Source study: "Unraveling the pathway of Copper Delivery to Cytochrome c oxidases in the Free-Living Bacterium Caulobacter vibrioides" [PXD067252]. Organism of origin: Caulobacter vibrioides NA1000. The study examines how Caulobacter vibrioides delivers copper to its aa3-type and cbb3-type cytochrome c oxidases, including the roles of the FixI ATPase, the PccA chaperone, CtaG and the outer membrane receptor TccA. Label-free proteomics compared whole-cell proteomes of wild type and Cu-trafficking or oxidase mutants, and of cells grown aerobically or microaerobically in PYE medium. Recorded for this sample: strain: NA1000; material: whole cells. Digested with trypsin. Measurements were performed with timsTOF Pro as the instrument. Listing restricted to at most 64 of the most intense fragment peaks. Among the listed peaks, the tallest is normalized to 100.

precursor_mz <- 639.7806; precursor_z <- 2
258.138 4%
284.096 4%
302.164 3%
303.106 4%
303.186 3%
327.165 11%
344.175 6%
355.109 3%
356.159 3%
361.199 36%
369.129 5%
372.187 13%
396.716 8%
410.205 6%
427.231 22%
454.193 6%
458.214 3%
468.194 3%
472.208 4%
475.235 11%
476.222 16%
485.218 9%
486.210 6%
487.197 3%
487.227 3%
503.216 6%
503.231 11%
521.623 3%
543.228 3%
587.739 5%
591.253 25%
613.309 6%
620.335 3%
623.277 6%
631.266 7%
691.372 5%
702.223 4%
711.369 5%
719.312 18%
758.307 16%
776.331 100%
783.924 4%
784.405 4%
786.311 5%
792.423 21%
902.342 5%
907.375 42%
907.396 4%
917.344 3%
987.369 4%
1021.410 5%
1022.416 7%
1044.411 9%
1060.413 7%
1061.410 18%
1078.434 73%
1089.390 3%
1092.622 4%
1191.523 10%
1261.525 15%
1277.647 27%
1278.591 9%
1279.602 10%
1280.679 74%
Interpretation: SLGNMGQDDWR [firm, 99%]
PTMs: none | Mass error: +0.6 ppm | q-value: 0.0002 | Species: Caulobacter vibrioides | Stretches of unproven order: W10-R11
Identified fragments: 344.175 (y2-NH3); 361.199 (y2); 372.187 (b4); 454.193 (y7++); 458.214 (y3-H2O); 475.235 (a5); 476.222 (y3); 485.218 (b5-H2O); 486.210 (b5-NH3); 503.231 (b5); 543.228 (b6-NH3); 591.253 (y4); 631.266 (parent-NH3++); 719.312 (y5); 776.331 (y6); 786.311 (b8-NH3); 907.375 (y7); 1021.410 (y8); 1060.413 (y9-H2O); 1061.410 (y9-NH3); 1078.434 (y9); 1191.523 (y10)